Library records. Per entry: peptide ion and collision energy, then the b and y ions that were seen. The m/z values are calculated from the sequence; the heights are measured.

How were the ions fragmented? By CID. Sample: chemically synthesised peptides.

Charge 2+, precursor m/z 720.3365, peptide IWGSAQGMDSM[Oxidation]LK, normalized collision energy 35
260.197 3 y2
300.171 23 b2
357.192 7 b3
399.180 2 y7²⁺
407.232 3 y3
444.224 11 b4
463.210 2 y8²⁺
494.264 20 y4
498.728 1 y9²⁺
515.261 12 b5
542.244 2 y10²⁺
570.755 10 y11²⁺
609.291 21 y5
643.320 17 b6
663.794 60 y12²⁺
700.341 6 b7
740.332 9 y6
797.353 64 y7
831.382 6 b8
925.412 27 y8
946.409 10 b9
996.449 20 y9
1033.441 1 b10
1083.481 14 y10
1140.502 100 y11
1180.476 4 b11
1293.560 5 b12
1326.582 1 y12

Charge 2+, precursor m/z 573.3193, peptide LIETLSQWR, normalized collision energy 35
175.119 6 y1
227.175 30 b2
345.190 2 y5²⁺
356.218 15 b3
361.198 44 y2
395.714 1 y6²⁺
457.266 22 b4
460.235 12 y7²⁺
489.257 22 y3
516.777 4 y8²⁺
657.382 11 b6
689.373 22 y5
785.440 20 b7
790.421 45 y6
919.463 100 y7
971.520 10 b8

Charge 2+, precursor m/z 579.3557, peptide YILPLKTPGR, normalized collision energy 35
175.119 1 y1
277.155 33 b2
279.672 1 y5²⁺
329.193 6 y3
336.214 2 y6²⁺
384.740 60 y7²⁺
390.239 7 b3
430.241 16 y4
441.282 51 y8²⁺
487.292 4 b4
492.300 1 b9²⁺
497.824 3 y9²⁺
558.336 17 y5
671.420 7 y6
768.473 100 y7
829.518 3 b7
881.557 14 y8
983.592 1 b9
994.641 1 y9